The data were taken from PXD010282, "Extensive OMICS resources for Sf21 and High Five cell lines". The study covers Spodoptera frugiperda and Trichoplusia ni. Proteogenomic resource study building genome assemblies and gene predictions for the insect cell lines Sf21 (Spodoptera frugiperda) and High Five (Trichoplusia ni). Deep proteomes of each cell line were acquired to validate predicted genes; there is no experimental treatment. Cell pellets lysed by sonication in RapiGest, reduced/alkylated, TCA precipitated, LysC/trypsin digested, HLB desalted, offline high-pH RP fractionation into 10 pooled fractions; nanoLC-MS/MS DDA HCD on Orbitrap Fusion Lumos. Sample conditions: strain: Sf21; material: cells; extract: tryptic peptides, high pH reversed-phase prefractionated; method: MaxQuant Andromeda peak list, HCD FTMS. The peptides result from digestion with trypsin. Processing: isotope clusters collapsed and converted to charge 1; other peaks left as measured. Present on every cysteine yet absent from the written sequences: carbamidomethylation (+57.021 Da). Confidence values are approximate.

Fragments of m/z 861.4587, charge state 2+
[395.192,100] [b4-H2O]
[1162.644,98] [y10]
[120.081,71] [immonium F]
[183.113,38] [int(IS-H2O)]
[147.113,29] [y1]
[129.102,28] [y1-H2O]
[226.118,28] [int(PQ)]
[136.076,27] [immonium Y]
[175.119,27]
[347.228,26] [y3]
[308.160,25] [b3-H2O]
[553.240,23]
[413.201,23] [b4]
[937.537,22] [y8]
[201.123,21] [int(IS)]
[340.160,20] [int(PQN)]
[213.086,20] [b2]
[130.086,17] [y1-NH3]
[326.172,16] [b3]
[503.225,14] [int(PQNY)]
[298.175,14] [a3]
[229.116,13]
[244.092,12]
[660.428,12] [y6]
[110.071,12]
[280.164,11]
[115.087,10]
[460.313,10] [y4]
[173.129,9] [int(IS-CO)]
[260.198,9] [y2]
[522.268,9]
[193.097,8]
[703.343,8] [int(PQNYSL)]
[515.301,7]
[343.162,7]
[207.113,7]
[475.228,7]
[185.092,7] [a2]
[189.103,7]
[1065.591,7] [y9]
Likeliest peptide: [Gln->pyro-Glu]-QTISFPQNYSLLSLK
How sure: 99%
Next best: none
Calculated monoisotopic mass: 1720.9036 Da
Share of listed intensity explained: 81%
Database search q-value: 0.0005
Precursor neutral mass: 1720.903 Da
Order not fixed by the main ion series: Q1-T2, N8-Y9, S10-L11